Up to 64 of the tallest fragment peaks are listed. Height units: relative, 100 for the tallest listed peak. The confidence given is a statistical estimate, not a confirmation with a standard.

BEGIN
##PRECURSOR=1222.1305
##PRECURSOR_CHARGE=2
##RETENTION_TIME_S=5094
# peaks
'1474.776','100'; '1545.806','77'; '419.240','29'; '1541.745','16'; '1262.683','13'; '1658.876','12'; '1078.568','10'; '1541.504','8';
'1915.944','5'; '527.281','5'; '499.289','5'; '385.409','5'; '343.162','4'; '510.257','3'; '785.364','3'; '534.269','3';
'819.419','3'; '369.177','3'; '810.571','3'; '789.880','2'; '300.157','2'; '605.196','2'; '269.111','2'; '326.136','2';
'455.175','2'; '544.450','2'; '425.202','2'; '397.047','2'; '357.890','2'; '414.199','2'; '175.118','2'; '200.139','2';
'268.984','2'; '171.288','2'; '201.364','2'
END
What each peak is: 175.118 [y1], 419.240 [y3], 534.269 [y4], 1078.568 [y9], 1262.683 [y11], 1474.776 [y13], 1545.806 [y14], 1658.876 [y15], 300.157 [b3], 414.199 [b4], 527.281 [b5], 785.364 [b7], 510.257 [b5-NH3], 499.289 [a5], 343.162 [internal LDN]
Suggested sequence: ALDNIEEIAPDAIFINAVDFPR, very high, 99%
Elemental formula: C111H171N27O35; Monoisotopic mass: 2442.2431 Da; Mass error: +1.4 ppm; Backbone bonds with an ion: 11 of 21; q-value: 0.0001; From protein: Uncharacterized protein (FUT82_09000, A0A0B7GVG6); Protein positions: 36-57; Residues whose order the peaks leave open: A1-D3, P10-D11, A12-I13, F14-V18, F20-P21

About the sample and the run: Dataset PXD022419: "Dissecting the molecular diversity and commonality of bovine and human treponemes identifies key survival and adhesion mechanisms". Sample conditions: organism: Treponema phagedenis; material: cell pellet. The proteins underwent trypsin digestion. What were the spectra measured on? Q Exactive.